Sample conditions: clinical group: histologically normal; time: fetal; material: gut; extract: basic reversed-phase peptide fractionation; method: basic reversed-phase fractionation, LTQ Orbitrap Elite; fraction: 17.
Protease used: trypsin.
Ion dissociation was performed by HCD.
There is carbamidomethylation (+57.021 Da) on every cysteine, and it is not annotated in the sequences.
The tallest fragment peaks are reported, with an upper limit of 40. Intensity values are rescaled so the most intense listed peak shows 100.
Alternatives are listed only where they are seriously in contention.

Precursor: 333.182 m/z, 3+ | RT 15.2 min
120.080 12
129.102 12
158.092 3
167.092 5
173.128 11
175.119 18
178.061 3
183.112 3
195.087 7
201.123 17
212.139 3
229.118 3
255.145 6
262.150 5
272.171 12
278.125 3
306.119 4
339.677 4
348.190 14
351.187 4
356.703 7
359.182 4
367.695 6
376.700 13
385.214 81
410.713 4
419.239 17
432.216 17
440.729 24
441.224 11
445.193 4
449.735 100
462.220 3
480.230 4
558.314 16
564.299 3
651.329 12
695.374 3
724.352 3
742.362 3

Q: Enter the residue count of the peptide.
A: 8 residues.

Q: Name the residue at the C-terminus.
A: R, that is, arginine.

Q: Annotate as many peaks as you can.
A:
120.08: imm F
158.09: y1-NH3
167.09: int(GH-CO)
175.12: y1
195.09: int(GH)
201.12: a2
229.12: b2
255.15: y2-NH3
272.17: y2
348.19: y5-NH3++
351.19: int(GHR)
356.70: y5++
376.70: y6-NH3++
385.21: y6++
419.24: y3
440.73: y7-H2O++
441.22: y7-NH3++
449.74: y7++
480.23: int(EGHR)
558.31: y4-NH3
695.37: y5-NH3

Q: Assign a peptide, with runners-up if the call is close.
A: VEGHRFPR
Confidence: firm
Close rivals: none close

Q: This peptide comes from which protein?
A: Aminoacylase-1 (ACY1, Q03154), residues 130 to 137.